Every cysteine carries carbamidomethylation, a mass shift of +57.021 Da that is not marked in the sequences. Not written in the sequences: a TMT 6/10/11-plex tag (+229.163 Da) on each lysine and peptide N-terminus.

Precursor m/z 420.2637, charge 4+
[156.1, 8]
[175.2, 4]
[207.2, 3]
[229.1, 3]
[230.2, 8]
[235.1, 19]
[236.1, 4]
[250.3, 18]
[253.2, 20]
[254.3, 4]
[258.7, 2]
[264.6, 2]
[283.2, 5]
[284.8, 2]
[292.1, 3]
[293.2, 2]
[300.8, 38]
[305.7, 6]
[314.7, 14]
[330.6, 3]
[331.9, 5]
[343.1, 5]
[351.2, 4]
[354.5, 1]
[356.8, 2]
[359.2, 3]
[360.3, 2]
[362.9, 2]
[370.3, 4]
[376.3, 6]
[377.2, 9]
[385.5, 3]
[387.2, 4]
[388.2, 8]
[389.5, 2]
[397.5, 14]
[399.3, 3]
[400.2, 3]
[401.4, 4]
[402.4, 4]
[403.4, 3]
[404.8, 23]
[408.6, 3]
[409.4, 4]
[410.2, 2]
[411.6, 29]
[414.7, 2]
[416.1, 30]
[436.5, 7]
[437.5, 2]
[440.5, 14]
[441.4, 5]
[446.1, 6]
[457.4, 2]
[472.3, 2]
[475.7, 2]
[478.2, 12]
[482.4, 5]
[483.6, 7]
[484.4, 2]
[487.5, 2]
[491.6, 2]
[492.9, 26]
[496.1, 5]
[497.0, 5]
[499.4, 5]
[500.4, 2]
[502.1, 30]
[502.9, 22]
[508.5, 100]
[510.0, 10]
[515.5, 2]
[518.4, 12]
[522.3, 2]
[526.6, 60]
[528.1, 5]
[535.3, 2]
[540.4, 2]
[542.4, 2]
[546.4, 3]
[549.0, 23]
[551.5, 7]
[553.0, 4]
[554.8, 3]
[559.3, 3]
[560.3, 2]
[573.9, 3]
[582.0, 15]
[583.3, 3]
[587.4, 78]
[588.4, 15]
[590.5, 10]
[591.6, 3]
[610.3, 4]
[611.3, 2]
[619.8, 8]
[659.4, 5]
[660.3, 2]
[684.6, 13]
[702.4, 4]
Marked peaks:
* 175.2 = y(1)
* 478.2 = y(5) 2+
* 526.6 = y(6) 2+
* 590.5 = y(7) 2+
* 499.4 = b(2)
* 250.3 = b(2) 2+
* 510.0 = b(6) 2+
* 502.1 = b(8) 3+
* 416.1 = precursor-H2O 4+
* 500.4 = b(2) 13C
Proposed peptide: LRQPFFQKR
Match confidence: very strong, 98%
Calculated monoisotopic mass: 1677.0244 Da; Mass error: +0.8 ppm; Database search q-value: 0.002; Neutral mass: 1677.026 Da

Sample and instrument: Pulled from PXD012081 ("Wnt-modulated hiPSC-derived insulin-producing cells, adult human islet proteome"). Biological source: Homo sapiens. Proteins were digested with trypsin. Run on Orbitrap Fusion, fragmented with CID. Expect fragment mass errors of up to 0.5 m/z.